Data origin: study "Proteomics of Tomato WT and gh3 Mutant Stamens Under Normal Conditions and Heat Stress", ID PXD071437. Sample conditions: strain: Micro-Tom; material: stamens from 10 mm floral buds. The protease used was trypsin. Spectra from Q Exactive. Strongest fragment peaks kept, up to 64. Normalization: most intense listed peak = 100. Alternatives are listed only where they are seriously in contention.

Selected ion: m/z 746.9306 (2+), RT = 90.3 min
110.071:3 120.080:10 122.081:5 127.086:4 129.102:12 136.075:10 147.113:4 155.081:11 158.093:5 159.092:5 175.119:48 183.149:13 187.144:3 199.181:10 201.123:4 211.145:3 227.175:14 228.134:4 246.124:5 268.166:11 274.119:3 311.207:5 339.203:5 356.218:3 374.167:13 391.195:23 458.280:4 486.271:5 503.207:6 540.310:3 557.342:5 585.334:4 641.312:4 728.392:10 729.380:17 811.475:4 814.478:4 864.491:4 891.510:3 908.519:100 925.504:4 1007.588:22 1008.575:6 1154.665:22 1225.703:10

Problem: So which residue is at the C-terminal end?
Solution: R = arginine.

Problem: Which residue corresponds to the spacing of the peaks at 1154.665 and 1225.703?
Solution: Measured gap 71.038 versus residue mass 71.037: a match to alanine (A).

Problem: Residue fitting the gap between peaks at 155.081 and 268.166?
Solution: The distance between the peaks is 113.085, which fits the residue mass of leucine or isoleucine (L/I), 113.084.

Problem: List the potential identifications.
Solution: GPLAFVPTPELVPR
Certainty: 99%

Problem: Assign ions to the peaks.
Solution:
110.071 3 ?
120.080 10 imm(F)
122.081 5 ?
127.086 4 a(2)
129.102 12 ?
136.075 10 ?
147.113 4 ?
155.081 11 b(2)
158.093 5 y(1)-NH3
159.092 5 ?
175.119 48 y(1)
183.149 13 int(PL-CO)
187.144 3 ?
199.181 10 ?
201.123 4 ?
211.145 3 int(PL)
227.175 14 ?
228.134 4 ?
246.124 5 ?
268.166 11 b(3)
274.119 3 ?
311.207 5 a(4)
339.203 5 b(4)
356.218 3 ?
374.167 13 ?
391.195 23 ?
458.280 4 ?
486.271 5 b(5)
503.207 6 ?
540.310 3 ?
557.342 5 a(6)
585.334 4 b(6)
641.312 4 ?
728.392 10 ?
729.380 17 ?
811.475 4 y(7)
814.478 4 ?
864.491 4 ?
891.510 3 ?
908.519 100 y(8)
925.504 4 ?
1007.588 22 y(9)
1008.575 6 ?
1154.665 22 y(10)
1225.703 10 y(11)

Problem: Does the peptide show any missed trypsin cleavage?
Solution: Count: 0.

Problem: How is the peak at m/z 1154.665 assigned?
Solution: Ion y(10) is the peak at m/z 1154.665: the last 10 residues (FVPTPELVPR), charge 1+.